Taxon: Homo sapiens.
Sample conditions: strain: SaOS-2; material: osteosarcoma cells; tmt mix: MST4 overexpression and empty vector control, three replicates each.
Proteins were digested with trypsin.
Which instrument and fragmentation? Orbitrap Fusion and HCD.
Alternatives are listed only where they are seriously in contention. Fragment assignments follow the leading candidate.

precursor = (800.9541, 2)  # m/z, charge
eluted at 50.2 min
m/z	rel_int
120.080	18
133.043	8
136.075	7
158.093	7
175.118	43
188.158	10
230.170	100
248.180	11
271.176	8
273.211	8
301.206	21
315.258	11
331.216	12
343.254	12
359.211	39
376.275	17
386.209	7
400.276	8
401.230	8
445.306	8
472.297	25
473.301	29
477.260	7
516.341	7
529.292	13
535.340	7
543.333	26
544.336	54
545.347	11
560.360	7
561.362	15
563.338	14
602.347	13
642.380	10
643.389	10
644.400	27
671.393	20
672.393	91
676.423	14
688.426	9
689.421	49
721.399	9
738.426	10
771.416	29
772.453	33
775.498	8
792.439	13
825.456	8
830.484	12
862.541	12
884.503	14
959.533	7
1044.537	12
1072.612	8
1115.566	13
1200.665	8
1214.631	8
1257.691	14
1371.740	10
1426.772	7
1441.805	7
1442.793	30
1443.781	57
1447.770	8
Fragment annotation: C(cam) immonium = 133.043, y1-NH3 = 158.093, y1 = 175.118, tag ion = 230.170, y2-NH3 = 271.176, y6^2 = 359.211, b2 = 401.230, b3 = 529.292, b4 = 642.380, b5 = 771.416, precursor-NH3^2 = 792.439, y7 = 830.484, b6 = 884.503, y8 = 959.533, b7 = 1044.537, y9 = 1072.612, b8 = 1115.566, y10 = 1200.665, b9 = 1214.631, b11 = 1426.772
Leading candidate: [+229.1629]-GNQLEIC[+57.0215]AVVLR
Estimated probability: 0.99
Monoisotopic mass: 1599.8970 Da
Precursor mass error: -2.1 ppm
Bond coverage: 9 of 11
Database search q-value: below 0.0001
Protein: Small ribosomal subunit protein uS3m (MRPS24, Q96EL2)
Protein positions: 114-125
Protein's organism: Homo sapiens
Measured neutral mass: 1599.894 Da
Residues the ladder does not order: G1-N2, V10-L11